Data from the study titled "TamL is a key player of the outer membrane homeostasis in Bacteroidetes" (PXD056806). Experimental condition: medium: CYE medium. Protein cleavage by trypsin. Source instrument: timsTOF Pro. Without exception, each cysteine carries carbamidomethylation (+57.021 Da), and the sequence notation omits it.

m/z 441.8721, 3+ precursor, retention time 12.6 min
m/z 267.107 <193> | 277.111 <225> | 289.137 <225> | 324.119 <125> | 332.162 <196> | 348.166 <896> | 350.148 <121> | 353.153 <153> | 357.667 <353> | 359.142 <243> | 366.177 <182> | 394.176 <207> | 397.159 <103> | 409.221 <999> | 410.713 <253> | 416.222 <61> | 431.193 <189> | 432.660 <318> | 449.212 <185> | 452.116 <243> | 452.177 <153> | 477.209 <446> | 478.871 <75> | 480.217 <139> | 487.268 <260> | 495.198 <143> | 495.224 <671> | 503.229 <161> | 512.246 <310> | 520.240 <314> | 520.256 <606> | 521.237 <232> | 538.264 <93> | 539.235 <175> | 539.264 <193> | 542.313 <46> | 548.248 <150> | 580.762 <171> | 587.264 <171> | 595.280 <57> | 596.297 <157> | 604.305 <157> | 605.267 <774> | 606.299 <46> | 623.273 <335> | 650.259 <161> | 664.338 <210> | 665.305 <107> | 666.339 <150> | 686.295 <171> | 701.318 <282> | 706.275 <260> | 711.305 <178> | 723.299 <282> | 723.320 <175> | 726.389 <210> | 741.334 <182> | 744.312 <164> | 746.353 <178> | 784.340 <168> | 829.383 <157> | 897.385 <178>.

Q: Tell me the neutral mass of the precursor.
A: 1322.594 Da, where the mass equals 3 times (m/z − 1.00728).

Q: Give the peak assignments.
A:
ion	m/z
y3	409.22
b3-H2O	348.17
b5-H2O	605.27
b4	495.22
y4-H2O	520.26
b4-H2O	477.21
b5	623.27
y5	701.32
y4-NH3	521.24
int HE	267.11
b3	366.18
b7-H2O	897.39
y8-H2O 2+	539.24
y6	829.38
y8 2+	548.25
y4	538.26
a5	595.28

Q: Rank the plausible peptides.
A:
* EVHEQYEYAR | 0.99